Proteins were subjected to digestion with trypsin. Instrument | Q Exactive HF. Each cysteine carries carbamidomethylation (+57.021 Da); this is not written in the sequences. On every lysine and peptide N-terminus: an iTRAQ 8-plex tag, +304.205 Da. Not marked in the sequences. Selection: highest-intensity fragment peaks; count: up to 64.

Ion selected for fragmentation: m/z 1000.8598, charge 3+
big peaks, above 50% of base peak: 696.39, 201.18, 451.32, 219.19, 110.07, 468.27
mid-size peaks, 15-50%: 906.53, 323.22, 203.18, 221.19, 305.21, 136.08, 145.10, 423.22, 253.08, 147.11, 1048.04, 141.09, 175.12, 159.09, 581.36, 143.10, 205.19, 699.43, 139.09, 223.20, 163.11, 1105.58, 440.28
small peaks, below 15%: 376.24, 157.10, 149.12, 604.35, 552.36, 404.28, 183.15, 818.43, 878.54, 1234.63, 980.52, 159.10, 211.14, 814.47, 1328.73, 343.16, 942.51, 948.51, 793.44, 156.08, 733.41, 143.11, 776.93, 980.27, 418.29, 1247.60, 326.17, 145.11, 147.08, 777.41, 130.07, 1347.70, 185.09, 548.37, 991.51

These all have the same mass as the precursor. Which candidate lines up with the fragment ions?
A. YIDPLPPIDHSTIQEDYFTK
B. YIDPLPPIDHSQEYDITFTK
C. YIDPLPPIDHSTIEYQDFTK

Final answer: C, YIDPLPPIDHSTIEYQDFTK. Matched b and y ions: 14 for A, 12 for B and 18 for C.

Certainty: confident
Interpreted peaks:
696.39  b_3
451.32  y_1
110.07  immonium H
468.27  b_1
906.53  b_5
136.08  immonium Y
423.22  int DPLP
1048.04  y_15++
581.36  b_2
699.43  y_3
1105.58  y_6
440.28  a_1
552.36  y_2
183.15  int PL-CO
818.43  b_12-H2O++
1234.63  y_7
211.14  int PL
814.47  y_4
1328.73  b_9
942.51  y_5
948.51  b_14++
793.44  b_4
733.41  b_10++
776.93  b_11++
326.17  int IDP
1347.70  y_8